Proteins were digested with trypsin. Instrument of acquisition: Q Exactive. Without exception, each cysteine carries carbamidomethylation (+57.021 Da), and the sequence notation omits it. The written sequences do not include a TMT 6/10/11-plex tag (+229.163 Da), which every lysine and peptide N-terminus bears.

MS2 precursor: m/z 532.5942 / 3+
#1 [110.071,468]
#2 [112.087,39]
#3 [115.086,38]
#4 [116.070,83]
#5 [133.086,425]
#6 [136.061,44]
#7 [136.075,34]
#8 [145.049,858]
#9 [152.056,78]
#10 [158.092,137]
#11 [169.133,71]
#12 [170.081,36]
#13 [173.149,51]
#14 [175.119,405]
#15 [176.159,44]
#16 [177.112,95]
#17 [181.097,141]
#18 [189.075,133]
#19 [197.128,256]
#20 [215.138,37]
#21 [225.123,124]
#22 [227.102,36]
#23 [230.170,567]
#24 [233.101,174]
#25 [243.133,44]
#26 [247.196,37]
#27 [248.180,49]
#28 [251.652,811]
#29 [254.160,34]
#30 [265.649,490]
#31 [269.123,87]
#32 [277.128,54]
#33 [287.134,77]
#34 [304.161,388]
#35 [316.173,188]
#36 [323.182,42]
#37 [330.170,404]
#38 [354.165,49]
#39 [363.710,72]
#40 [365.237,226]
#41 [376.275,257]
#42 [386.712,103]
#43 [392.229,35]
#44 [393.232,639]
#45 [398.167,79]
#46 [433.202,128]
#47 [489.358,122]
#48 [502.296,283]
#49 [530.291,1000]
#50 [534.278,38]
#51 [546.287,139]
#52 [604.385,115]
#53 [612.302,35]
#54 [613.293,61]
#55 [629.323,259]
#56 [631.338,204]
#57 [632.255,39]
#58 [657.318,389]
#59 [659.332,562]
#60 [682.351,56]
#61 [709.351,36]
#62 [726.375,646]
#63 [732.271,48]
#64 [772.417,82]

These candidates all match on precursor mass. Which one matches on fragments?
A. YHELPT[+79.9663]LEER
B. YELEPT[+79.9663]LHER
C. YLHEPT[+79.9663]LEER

(A)

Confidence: 99%
Ion assignments:
| m/z | ion |
|---|---|
| 110.07 | immonium H |
| 112.09 | immonium R-17 |
| 136.08 | immonium Y |
| 158.09 | y1-17 |
| 175.12 | y1 |
| 215.14 | int. EL-28 |
| 225.12 | int. EL-18 |
| 230.17 | intact tag |
| 243.13 | int. EL |
| 265.65 | b2^2 |
| 287.13 | y2-17 |
| 304.16 | y2 |
| 330.17 | b3^2 |
| 365.24 | a1 |
| 386.71 | b4^2 |
| 393.23 | b1 |
| 433.20 | y3 |
| 502.30 | a2 |
| 530.29 | b2 |
| 546.29 | y4 |
| 629.32 | y5-98 |
| 631.34 | a3 |
| 659.33 | b3 |
| 726.38 | y6-98 |
| 772.42 | b4 |